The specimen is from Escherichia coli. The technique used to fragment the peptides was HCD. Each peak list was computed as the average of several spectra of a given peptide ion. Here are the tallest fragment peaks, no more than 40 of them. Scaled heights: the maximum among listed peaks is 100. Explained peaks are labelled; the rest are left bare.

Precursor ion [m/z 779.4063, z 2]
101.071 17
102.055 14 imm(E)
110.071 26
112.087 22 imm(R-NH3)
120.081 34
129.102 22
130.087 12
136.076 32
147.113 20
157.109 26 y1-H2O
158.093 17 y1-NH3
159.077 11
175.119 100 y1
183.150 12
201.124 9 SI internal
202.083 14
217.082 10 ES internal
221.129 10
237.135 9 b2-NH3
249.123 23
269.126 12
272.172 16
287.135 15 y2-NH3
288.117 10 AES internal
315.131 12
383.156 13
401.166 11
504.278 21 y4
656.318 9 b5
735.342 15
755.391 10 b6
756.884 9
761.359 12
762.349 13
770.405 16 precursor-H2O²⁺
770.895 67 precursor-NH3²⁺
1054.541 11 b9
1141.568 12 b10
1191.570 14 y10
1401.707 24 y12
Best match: RPIC(+57.02)EVVAESIER - confident, 99%
PTMs: carbamidomethylation on C4
Bonds covered: 7 of 12
Residues whose order the peaks leave open: P2-I3, C4-E5, V7-E9, I11-E12